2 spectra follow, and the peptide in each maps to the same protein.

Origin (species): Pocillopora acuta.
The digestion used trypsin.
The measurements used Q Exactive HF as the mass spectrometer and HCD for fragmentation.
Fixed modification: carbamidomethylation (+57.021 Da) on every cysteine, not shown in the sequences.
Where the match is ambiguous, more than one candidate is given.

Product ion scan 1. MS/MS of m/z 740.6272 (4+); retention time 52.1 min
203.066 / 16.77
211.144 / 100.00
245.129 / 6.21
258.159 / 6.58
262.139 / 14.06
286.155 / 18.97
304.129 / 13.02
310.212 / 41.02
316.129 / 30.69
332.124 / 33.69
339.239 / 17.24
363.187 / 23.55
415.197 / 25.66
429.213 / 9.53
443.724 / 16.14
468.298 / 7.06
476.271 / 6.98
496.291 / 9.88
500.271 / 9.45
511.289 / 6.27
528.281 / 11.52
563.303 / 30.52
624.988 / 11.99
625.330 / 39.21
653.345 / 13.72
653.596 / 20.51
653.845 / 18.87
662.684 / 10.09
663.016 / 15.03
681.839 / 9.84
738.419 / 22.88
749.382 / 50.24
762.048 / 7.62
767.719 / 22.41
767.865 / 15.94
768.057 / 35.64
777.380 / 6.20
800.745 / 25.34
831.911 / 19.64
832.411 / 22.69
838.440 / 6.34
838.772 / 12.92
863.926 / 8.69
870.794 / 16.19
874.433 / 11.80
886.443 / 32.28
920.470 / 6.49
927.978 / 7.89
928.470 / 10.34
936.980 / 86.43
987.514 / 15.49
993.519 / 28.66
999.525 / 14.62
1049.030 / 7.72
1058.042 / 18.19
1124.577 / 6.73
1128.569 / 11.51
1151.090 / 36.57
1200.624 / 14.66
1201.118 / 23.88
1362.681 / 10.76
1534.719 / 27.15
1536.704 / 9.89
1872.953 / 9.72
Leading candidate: DSFPLVWELPLKGDSFELHWSITDK
Confidence: firm
Annotation:
b2 203.066
PL internal 211.144
FP internal 245.129
VW-CO internal 258.159
y2 262.139
VW internal 286.155
PLV internal 310.212
WE internal 316.129
b3-H2O 332.124
PLK internal 339.239
y3 363.187
VWE internal 415.197
WEL internal 429.213
y7(2+) 443.724
y4 476.271
PLVW internal 496.291
y8(2+) 500.271
PLKGD internal 511.289
LVWE internal 528.281
y5 563.303
y16(3+) 624.988
y22(4+) 653.345
y22(4+) isotope 653.596
y22(4+) 2nd isotope 653.845
y17(3+) 662.684
y17(3+) isotope 663.016
y11(2+) 681.839
PLVWEL internal 738.419
y6 749.382
y19(3+) 767.719
y13(2+) 767.865
y19(3+) isotope 768.057
y20(3+) 800.745
y14(2+) 831.911
y14(2+) isotope 832.411
y21(3+) 838.440
y21(3+) isotope 838.772
y22(3+) 870.794
y7 886.443
y16-H2O(2+) 927.978
y16-NH3(2+) 928.470
y16(2+) 936.980
y17(2+) 993.519
y8 999.525
y18-H2O(2+) 1049.030
y18(2+) 1058.042
y9 1128.569
y19(2+) 1151.090
y20(2+) 1200.624
y20(2+) isotope 1201.118
y11 1362.681
y13 1534.719
y16 1872.953

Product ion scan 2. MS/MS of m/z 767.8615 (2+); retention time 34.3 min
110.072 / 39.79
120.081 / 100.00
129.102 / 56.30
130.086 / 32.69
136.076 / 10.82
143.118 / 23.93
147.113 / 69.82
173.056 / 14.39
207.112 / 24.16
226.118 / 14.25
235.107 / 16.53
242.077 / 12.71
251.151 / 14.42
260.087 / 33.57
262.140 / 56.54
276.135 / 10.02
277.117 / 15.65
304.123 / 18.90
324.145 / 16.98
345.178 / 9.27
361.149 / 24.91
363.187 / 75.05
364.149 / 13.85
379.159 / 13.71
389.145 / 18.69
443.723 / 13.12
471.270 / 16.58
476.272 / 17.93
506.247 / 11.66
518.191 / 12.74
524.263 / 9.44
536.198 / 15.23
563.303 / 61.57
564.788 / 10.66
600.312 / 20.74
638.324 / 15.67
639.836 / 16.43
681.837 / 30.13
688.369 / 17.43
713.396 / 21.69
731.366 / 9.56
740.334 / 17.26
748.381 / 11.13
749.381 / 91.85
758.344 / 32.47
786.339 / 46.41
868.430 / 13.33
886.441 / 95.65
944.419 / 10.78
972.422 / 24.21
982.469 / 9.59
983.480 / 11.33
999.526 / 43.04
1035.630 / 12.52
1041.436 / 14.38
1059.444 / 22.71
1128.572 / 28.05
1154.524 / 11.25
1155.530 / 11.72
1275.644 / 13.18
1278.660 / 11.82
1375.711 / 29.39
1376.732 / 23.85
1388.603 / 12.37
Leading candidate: GDSFELHWSITDK
Confidence: firm
Annotation:
immonium H 110.072
immonium F 120.081
y1-H2O 129.102
y1-NH3 130.086
y1 147.113
b2 173.056
SF-CO internal 207.112
SF internal 235.107
b3-H2O 242.077
LH internal 251.151
b3 260.087
y2 262.140
FE internal 277.117
HW internal 324.145
y3-H2O 345.178
y3 363.187
SFE internal 364.149
b4-H2O 389.145
y7(2+) 443.723
y4 476.272
b5-H2O 518.191
LHWS internal 524.263
b5 536.198
y5 563.303
y9(2+) 564.788
y10(2+) 638.324
y11(2+) 681.837
y6-H2O 731.366
y6 749.381
a7 758.344
b7 786.339
y7-H2O 868.430
y7 886.441
a8 944.419
b8 972.422
y8 999.526
b9-H2O 1041.436
b9 1059.444
y9 1128.572
b10-H2O 1154.524
b10-H2O isotope 1155.530
y10 1275.644
b12 1388.603

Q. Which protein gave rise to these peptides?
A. Choloylglycine hydrolase/NAAA C-terminal domain-containing protein (PMEA_00025239, A0AAU9XLN9, Pocillopora meandrina).

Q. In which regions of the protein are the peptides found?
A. DSFPLVWELPLKGDSFELHWSITDK (152-176), GDSFELHWSITDK (164-176).

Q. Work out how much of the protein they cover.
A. 25 of 370 residues (7%).